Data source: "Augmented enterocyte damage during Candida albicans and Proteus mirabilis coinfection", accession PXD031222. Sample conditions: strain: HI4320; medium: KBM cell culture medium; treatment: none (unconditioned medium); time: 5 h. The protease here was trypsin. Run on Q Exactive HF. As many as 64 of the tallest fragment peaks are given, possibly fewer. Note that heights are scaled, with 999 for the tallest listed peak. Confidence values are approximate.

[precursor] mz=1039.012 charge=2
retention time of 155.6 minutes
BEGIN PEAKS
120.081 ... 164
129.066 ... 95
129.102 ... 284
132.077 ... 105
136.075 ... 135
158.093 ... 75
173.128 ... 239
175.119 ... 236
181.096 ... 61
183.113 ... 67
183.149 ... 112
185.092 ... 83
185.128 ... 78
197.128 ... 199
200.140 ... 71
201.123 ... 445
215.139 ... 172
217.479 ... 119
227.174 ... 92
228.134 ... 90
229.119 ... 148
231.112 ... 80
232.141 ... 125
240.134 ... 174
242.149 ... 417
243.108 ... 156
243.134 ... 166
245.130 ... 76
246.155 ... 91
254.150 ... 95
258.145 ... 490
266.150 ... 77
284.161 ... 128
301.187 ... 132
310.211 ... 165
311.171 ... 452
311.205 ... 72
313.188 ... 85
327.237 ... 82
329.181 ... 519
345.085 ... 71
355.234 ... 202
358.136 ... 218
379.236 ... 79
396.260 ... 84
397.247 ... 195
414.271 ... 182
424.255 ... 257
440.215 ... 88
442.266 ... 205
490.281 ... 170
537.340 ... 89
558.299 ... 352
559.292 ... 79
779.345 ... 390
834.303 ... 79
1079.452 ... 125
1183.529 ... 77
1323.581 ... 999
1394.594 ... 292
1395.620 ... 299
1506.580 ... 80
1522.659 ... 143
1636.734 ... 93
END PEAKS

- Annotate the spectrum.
  - 175.119: y1 +R
- 246.155: y2 +A
- 490.281: y4 +MI
- 779.345: y6 +C[+57.0215]E
- 1079.452: y9 +AND
- 1323.581: y11 +PF
- 1394.594: y12 +A
- 1522.659: y13 +Q
- 201.123: b2 +SL
- 258.145: b3 +G
- 329.181: b4 +A
- 442.266: b5 +L
- 158.093: y1-NH3
- 183.113: b2-H2O
- 240.134: b3-H2O
- 311.171: b4-H2O
- 424.255: b5-H2O
- 537.340: b6-H2O
- 173.128: a2
- 301.187: a4
- 414.271: a5
- 129.066: GA internal
- 185.128: AL internal
- 227.174: LL internal
- 242.149: LQ internal
- 245.130: MI internal
- 313.188: LQA internal
- 355.234: LLQ internal
- 120.081: immonium F

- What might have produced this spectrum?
  SLGALLQAPFANDC[+57.0215]EMIAR
Est. probability: 99%

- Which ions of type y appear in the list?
  y1, y2, y4, y6, y9, y11, y12 and y13.

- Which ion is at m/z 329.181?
  It is b4 at m/z 329.181: the first 4 residues (SLGA), charge 1+.